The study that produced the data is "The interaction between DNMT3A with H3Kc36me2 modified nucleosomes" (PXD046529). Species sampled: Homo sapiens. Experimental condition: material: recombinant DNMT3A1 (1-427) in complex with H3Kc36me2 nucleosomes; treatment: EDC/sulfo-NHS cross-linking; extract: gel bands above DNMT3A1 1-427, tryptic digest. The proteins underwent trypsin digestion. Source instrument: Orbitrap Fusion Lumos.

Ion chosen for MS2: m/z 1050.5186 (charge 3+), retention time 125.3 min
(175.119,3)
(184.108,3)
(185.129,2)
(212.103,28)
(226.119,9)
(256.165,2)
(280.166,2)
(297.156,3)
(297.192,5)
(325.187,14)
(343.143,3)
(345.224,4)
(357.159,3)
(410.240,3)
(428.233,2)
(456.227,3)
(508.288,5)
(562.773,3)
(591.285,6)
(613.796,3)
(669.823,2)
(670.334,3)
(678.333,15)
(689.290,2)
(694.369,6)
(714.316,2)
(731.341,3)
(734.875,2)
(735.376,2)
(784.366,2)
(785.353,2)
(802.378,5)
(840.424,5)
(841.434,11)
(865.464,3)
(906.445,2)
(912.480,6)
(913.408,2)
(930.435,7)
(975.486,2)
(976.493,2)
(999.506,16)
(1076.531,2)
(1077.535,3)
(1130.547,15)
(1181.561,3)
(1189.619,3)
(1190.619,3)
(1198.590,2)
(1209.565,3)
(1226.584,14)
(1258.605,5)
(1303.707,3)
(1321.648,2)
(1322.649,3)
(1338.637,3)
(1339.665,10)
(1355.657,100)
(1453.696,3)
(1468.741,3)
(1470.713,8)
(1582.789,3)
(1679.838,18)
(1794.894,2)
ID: IAATMENAQKGE[-18.0106]IMPNIPQMSAFWYAVR
Confidence: 0.70
Next best: none
Peak identities:
(175.119,3) <y1>
(184.108,3) <int PN-CO>
(185.129,2) <b2>
(212.103,28) <int PN>
(226.119,9) <int PQ>
(256.165,2) <b3>
(280.166,2) <unassigned>
(297.156,3) <int KGE[-18.0106]>
(297.192,5) <unassigned>
(325.187,14) <int PNI>
(343.143,3) <int MPN>
(345.224,4) <y3>
(357.159,3) <int PQM>
(410.240,3) <int KGE[-18.0106]I>
(428.233,2) <unassigned>
(456.227,3) <int IMPN>
(508.288,5) <y4>
(562.773,3) <unassigned>
(591.285,6) <unassigned>
(613.796,3) <b12^2+>
(669.823,2) <y11-NH3^2+>
(670.334,3) <b13^2+>
(678.333,15) <y11^2+>
(689.290,2) <unassigned>
(694.369,6) <y5>
(714.316,2) <b7-NH3>
(731.341,3) <b7>
(734.875,2) <y12^2+>
(735.376,2) <y12^2+ isotope>
(784.366,2) <b8-H2O>
(785.353,2) <b8-NH3>
(802.378,5) <b8>
(840.424,5) <y14^2+>
(841.434,11) <y6>
(865.464,3) <unassigned>
(906.445,2) <unassigned>
(912.480,6) <y7>
(913.408,2) <b9-NH3>
(930.435,7) <b9>
(975.486,2) <unassigned>
(976.493,2) <unassigned>
(999.506,16) <y8>
(1076.531,2) <unassigned>
(1077.535,3) <unassigned>
(1130.547,15) <y9>
(1181.561,3) <unassigned>
(1189.619,3) <unassigned>
(1190.619,3) <unassigned>
(1198.590,2) <a12>
(1209.565,3) <b12-NH3>
(1226.584,14) <b12>
(1258.605,5) <y10>
(1303.707,3) <unassigned>
(1321.648,2) <unassigned>
(1322.649,3) <b13-NH3>
(1338.637,3) <y11-NH3>
(1339.665,10) <b13>
(1355.657,100) <y11>
(1453.696,3) <b14-NH3>
(1468.741,3) <y12>
(1470.713,8) <b14>
(1582.789,3) <y13>
(1679.838,18) <y14>
(1794.894,2) <b17>